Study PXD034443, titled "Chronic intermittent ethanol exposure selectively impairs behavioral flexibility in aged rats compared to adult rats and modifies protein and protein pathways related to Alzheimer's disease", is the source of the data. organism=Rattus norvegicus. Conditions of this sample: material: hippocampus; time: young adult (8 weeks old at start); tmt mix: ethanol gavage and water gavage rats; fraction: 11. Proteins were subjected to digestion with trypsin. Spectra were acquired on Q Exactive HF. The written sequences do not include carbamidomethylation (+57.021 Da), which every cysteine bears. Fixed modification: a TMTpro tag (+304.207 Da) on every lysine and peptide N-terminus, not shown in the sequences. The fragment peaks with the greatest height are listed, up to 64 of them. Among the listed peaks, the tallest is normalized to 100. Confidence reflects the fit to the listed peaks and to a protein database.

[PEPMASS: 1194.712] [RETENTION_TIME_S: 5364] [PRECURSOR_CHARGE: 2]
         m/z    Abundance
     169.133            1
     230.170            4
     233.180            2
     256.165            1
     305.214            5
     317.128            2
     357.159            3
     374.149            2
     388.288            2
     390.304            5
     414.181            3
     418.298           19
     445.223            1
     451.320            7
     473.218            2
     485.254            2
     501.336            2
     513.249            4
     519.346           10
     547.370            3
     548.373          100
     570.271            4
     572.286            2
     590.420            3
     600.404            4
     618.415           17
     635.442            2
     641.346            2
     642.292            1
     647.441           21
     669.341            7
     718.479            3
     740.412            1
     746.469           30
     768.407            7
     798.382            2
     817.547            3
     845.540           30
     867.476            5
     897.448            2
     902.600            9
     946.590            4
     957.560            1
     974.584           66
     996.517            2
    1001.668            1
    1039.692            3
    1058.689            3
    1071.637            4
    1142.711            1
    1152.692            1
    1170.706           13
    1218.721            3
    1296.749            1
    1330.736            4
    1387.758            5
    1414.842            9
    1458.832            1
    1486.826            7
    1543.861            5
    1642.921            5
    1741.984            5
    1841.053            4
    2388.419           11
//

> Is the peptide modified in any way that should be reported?
No, none.

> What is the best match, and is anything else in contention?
{"ITVQVEPVCGVGVVVPK": "99%"}

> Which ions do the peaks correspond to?
y1 451.320, y2 548.373, y3 647.441, y6 902.600, y7 1001.668, y8 1058.689, y9 1218.721, y11 1414.842, b1 418.298, b2 519.346, b3 618.415, b4 746.469, b5 845.540, b6 974.584, b7 1071.637, b8 1170.706, b9 1330.736, b10 1387.758, b11 1486.826, b12 1543.861, b13 1642.921, b14 1741.984, b15 1841.053, b2-H2O 501.336, b3-H2O 600.404, b6-NH3 957.560, b8-H2O 1152.692, a1 390.304, a3 590.420, a4 718.479, a5 817.547, a6 946.590, a8 1142.711, a11 1458.832, p 2388.419, internal VGV 256.165, internal VCG 317.128, internal PVC 357.159, internal CGVG 374.149, internal PVCG 414.181, internal PVCGV 513.249, internal PVCGVG 570.271, whole tag 305.214